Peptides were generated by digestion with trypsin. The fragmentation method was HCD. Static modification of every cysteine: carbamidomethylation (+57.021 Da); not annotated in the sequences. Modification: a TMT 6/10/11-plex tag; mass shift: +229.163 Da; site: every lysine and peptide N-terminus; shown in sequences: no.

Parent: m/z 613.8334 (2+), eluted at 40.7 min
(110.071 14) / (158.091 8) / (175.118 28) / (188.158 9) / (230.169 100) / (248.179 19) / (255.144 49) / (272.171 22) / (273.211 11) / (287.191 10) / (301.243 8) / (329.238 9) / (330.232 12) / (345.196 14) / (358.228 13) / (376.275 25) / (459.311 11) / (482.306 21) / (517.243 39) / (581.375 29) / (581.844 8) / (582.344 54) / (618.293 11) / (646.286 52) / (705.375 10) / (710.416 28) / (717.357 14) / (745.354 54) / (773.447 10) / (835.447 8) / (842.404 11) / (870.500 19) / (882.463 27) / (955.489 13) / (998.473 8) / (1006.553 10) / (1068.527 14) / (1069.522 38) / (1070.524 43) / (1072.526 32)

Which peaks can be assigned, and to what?
230.169: tag ion
745.354: b5
646.286: b4
255.144: y2-NH3
517.243: b3
581.375: y5
710.416: y6
175.118: y1
882.463: y8
272.171: y2
482.306: y4
717.357: a5
345.196: b1
955.489: b7
618.293: a4
842.404: b6
158.091: y1-NH3

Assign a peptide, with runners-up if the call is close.
DGDEVPLPR
Estimated confidence: 99%

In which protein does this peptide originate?
Metaxin-1 (Mtx1, P47802, Mus musculus), residues 245 to 253.

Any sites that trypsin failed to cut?
Zero missed sites.

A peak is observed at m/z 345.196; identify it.
At m/z 345.196 the ion is b1, which denotes the first residue (D), charge 1+.

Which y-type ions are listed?
y1, y2, y4, y5, y6 and y8.